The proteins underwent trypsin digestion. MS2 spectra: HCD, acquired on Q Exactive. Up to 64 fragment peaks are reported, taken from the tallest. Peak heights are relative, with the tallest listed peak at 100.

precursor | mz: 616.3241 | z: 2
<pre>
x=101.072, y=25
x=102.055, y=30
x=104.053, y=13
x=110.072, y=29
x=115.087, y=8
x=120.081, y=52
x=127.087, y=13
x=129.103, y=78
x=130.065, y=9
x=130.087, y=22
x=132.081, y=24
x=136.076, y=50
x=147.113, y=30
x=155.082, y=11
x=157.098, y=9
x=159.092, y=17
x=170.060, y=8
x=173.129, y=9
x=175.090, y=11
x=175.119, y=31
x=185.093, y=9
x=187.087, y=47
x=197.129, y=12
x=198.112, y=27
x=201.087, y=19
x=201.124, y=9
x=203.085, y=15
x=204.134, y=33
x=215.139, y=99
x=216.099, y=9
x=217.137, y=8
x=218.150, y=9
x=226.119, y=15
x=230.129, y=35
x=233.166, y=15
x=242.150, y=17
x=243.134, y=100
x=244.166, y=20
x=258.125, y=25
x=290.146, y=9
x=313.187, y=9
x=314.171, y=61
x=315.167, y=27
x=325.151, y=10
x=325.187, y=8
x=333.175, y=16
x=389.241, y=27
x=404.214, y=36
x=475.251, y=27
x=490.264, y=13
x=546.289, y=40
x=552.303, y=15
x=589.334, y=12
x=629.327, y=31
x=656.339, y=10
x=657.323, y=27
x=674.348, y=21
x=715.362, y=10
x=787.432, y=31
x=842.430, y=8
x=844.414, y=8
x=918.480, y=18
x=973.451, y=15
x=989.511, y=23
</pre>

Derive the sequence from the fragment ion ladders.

Charge 2+ and m/z 616.3241 put the neutral mass of the precursor at 1230.634 Da.

y series read C-terminus first; origin at water plus a proton (19.018):
y1 147.113: +128.095 = K
y2 204.134: +57.021 = G
y3 333.175: +129.041 = E
y4 404.214: +71.039 = A
y5 475.251: +71.037 = A
y6 546.289: +71.038 = A
y7 674.348: +128.059 = Q
y8 787.432: +113.084 = L/I
y9 918.480: +131.048 = M
y10 989.511: +71.031 = A
The gap from the last y ion to the whole peptide (MH+) is 242.13, which corresponds to possibly E + L/I, or K + N (order not shown)

b ions in order from the N-terminus, measured from a proton (1.007):
b2 243.134: +242.127 = possibly E + L/I, or K + N (order not shown)
b3 314.171: +71.037 = A

What the steps support is [242.127 Da]AMLQAAAEGK; they leave the rest open. L = Leu or Ile.

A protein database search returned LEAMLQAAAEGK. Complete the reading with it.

242.127: LE, 242.127 by calculation
The whole peptide comes to 1230.628 Da, against 1230.634 measured.

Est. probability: 99%
Fragment matches:
147.11  y1 +K
204.13  y2 +G
333.18  y3 +E
404.21  y4 +A
475.25  y5 +A
546.29  y6 +A
674.35  y7 +Q
787.43  y8 +L
918.48  y9 +M
989.51  y10 +A
243.13  b2 +LE
314.17  b3 +A
129.10  y1-H2O
130.09  y1-NH3
315.17  y3-H2O
656.34  y7-H2O
657.32  y7-NH3
215.14  a2
175.09  internal AM-CO
201.09  internal EA
203.09  internal AM
242.15  internal LQ
313.19  internal LQA
101.07  imm Q
102.06  imm E
104.05  imm M